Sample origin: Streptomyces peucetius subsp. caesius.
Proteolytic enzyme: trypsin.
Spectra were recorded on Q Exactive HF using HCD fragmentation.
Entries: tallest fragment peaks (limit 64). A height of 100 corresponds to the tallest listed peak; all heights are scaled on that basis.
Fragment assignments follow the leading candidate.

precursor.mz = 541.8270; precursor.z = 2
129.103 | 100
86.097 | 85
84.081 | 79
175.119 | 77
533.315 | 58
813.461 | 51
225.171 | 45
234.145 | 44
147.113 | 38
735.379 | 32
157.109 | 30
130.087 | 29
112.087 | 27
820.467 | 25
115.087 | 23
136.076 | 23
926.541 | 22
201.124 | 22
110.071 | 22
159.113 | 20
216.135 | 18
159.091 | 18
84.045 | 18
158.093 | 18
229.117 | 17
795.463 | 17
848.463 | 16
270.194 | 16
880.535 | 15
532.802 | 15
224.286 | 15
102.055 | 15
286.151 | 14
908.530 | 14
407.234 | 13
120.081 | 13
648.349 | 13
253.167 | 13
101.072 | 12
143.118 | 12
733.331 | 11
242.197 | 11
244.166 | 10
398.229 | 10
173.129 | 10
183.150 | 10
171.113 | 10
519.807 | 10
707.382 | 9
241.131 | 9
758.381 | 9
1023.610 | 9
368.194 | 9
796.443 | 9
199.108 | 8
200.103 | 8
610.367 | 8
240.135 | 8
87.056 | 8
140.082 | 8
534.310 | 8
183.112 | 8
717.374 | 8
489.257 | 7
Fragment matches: 175.12 (y1 +R); 813.46 (y8); 407.23 (y8++); 926.54 (y9 +L); 270.19 (b2 +RL); 610.37 (b6); 398.23 (b8++ +QG); 908.53 (b9 +I); 157.11 (y1-H2O); 158.09 (y1-NH3); 253.17 (b2-NH3); 242.20 (a2); 880.54 (a9); 533.32 (prec-NH3++); 84.05 (immonium Q-NH3); 86.10 (immonium L/I); 101.07 (immonium Q); 112.09 (immonium R-NH3)
Likeliest peptide: RLPATAQGIR
Conf.: 99%
Other contenders: none
Formula: C46H83N17O13 | Monoisotopic mass: 1081.6356 Da | Precursor mass error: +3.5 ppm | Cleavages seen: 5 of 9 | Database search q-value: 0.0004 | Source protein: GTP cyclohydrolase 1 type 2 homolog (OGH68_10125, A0ABY6I497) | Location: 161-170 | Protein's organism: Streptomyces peucetius | Stretches of unproven order: P3-A6, Q7-G8